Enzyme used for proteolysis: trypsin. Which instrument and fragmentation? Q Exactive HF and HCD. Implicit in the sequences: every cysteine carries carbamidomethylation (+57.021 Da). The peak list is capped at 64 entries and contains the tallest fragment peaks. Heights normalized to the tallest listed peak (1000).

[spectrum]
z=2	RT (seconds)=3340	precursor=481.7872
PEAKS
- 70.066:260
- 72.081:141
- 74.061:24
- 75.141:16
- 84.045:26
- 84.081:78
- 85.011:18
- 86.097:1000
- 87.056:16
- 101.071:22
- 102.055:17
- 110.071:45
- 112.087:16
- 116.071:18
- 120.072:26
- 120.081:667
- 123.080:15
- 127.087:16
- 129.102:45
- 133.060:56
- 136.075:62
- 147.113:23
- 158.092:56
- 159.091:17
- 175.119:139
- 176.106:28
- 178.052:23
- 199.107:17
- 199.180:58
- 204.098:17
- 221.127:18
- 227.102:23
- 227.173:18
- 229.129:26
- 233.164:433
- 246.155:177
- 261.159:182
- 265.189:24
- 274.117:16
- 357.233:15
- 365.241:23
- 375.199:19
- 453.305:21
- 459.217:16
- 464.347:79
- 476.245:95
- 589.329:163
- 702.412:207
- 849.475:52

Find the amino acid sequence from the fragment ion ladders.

Precursor: m/z 481.7872; charge: 2+; neutral mass: 961.560 Da.

Starting from water plus a proton (19.018), the y series reads from the C-terminus:
y1 175.119: +156.101 = R
y2 246.155: +71.036 = A
y3 375.199: +129.044 = E
y4 476.245: +101.046 = T
y5 589.329: +113.084 = L/I
y6 702.412: +113.083 = L/I
y7 849.475: +147.063 = F
Delta (MH+ - last y): 113.09 = L/I

Spectrum assigned to LFILTEAR (calc. 961.560 Da). Telling L from I takes more than these masses.

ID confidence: very strong
Matched peaks: imm. T = 74.061, imm. E-H2O = 84.045, imm. L/I = 86.097, imm. E = 102.055, imm. R-NH3 = 112.087, imm. F = 120.081, y1-NH3+ = 158.092, y1+ = 175.119, internal-IL-CO = 199.180, internal-IL = 227.173, y2-NH3+ = 229.129, a2+ = 233.164, y2+ = 246.155, b2+ = 261.159, y3+ = 375.199, y4-NH3+ = 459.217, y4+ = 476.245, y5+ = 589.329, y6+ = 702.412, y7+ = 849.475